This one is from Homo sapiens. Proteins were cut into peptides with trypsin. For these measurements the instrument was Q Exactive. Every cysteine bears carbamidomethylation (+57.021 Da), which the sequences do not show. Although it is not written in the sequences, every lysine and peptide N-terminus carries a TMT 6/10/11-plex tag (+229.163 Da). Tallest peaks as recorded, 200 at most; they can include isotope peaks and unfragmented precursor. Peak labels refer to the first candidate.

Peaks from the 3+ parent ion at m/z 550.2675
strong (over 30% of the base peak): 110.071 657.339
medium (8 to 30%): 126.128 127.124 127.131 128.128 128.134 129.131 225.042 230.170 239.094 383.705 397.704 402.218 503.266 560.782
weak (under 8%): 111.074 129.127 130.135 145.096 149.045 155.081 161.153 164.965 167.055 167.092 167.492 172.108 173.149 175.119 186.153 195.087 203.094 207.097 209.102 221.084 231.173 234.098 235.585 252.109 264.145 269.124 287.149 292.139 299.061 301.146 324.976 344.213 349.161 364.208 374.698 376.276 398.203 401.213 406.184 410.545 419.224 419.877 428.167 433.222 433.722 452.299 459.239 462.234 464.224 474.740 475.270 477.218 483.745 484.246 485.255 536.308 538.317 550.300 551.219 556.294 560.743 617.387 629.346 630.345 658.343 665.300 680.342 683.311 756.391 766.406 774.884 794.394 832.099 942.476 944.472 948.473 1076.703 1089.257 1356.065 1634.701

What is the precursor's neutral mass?
Evaluating 3 × (m/z − 1.00728) gives 1647.781 Da.

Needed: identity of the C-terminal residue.
Serine, i.e. S.

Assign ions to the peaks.
y2 +TS = 207.097, y8 = 683.311, b2 +GD = 402.218, b3 +T = 503.266, b5 +PG = 657.339, b6 +H = 794.394, b6++ = 397.704, b7++ +A = 433.222, b8++ +T = 483.745, b10++ +PG = 560.782, y8-H2O = 665.300, b3-H2O = 485.255, b8-H2O = 948.473, b8-H2O++ = 474.740, a3 = 475.270, a5 = 629.346, a6 = 766.406, internal-PG = 155.081, internal-GH-CO = 167.092, internal-GH = 195.087, internal-HA = 209.102, internal-GHG = 252.109, internal-PGH = 292.139, internal-PGHG = 349.161, internal-PGHGG = 406.184, internal-PGHAT = 464.224, internal-PGHGGA = 477.218, immonium H = 110.071, tag ion = 230.170, tag reporter = 126.128, tag reporter = 127.124, tag reporter = 127.131, tag reporter = 128.128, tag reporter = 128.134, tag reporter = 129.127, tag reporter = 129.131, tag reporter = 130.135, immonium H isotope = 111.074, tag ion isotope = 231.173, b6++ isotope = 398.203, b7++ isotope = 433.722, b8++ isotope = 484.246, a5 isotope = 630.345, b5 isotope = 658.343

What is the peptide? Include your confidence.
GDTPGHATPGHGGATS (99%)

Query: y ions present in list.
y2 and y8.

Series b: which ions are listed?
b2, b3, b5, b6, b7, b8 and b10.

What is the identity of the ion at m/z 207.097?
m/z 207.097 is assigned as y2, that is, the last 2 residues (TS), charge 1+.

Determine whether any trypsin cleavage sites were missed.
None.